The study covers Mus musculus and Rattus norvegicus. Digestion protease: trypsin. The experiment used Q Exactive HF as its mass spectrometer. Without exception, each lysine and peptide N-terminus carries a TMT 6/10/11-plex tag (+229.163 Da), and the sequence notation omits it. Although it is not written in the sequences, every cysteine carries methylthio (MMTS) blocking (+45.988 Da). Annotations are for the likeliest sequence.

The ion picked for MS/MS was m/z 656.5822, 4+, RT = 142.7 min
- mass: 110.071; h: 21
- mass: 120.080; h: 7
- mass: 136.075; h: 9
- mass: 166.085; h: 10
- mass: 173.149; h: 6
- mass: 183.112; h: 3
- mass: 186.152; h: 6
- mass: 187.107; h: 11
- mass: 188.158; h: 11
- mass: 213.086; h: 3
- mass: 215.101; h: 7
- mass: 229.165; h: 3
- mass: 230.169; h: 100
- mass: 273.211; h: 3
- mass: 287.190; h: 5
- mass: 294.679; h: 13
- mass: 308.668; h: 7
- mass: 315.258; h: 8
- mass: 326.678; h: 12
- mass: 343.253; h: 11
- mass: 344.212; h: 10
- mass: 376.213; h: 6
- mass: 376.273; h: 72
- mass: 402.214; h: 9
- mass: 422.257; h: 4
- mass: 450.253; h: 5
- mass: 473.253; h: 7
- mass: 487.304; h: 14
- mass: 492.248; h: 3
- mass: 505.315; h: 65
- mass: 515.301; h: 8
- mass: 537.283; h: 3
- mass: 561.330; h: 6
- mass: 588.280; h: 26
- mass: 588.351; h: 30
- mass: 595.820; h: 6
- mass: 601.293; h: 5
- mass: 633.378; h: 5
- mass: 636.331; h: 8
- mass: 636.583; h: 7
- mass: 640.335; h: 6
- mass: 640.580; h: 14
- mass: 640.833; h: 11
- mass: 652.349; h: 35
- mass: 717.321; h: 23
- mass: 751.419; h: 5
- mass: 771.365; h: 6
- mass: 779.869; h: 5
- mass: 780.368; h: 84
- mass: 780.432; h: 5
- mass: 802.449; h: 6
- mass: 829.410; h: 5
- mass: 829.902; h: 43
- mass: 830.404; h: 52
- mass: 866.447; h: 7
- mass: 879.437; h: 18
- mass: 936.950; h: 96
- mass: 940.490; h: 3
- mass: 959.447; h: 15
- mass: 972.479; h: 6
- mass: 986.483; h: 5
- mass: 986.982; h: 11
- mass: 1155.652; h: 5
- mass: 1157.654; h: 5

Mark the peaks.
230.169 [whole tag], 936.950 [b14++], 780.368 [b11++], 376.273 [y1], 505.315 [y2], 830.404 [b5], 829.902 [b12++], 652.349 [y3], 588.351 [y3-CH4SO], 588.280 [b3], 717.321 [b4], 879.437 [b13++], 959.447 [b6], 487.304 [y2-H2O], 640.580 [precursor-CH4SO++++], 294.679 [y3-CH4SO++], 326.678 [y3++], 187.107 [internal DV-CO], 640.833 [precursor-CH4SO++++ 13C], 986.982 [b15++ 13C], 344.212 [b1], 636.331 [y14+++], 215.101 [internal DV], 473.253 [b2], 866.447 [y5], 771.365 [b11-H2O++], 802.449 [y5-CH4SO], 376.213 [y4++], 986.483 [b15++], 751.419 [y4]

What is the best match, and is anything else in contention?
NEDELELRESDVVDVM[Oxidation]EK
Estimated confidence: almost certain, 99%

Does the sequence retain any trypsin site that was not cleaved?
The number of missed sites is 1: after R8.